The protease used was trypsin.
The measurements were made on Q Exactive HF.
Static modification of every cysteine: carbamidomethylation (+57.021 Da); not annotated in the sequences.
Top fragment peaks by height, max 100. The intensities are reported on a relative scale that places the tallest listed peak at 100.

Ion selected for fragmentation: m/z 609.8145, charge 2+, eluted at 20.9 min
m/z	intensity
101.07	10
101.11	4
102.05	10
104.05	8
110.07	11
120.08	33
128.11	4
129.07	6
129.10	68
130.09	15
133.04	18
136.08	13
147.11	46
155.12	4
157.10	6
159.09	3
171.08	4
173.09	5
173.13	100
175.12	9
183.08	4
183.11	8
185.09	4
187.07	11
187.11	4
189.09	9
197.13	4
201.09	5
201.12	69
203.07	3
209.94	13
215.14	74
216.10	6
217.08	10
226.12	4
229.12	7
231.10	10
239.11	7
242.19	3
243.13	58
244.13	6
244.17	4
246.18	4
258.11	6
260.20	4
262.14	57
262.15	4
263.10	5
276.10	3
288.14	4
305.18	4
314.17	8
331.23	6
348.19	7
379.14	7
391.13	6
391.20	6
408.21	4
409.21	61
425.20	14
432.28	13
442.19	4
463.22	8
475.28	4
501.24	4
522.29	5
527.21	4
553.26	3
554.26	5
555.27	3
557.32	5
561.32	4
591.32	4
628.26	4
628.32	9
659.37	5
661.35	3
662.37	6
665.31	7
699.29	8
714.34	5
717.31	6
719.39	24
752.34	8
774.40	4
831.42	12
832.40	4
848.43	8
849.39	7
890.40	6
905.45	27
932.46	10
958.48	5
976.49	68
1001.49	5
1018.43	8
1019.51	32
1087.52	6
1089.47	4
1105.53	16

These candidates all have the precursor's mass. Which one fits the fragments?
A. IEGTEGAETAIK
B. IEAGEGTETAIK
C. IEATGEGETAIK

Candidate B: IEAGEGTETAIK. The matched b and y ions number 8 for A, 13 for B and 10 for C.

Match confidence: 99%
Peak assignments:
imm(K): 101.11
imm(E): 102.05
y1-H2O: 129.10
y1-NH3: 130.09
y1: 147.11
a2: 215.14
y2-H2O: 242.19
b2: 243.13
int(EAG): 258.11
y2: 260.20
b3: 314.17
y3: 331.23
y4: 432.28
y5: 561.32
y6: 662.37
y7: 719.39
y8: 848.43
y9: 905.45
y10-H2O: 958.48
y10: 976.49
y11-H2O: 1087.52
y11: 1105.53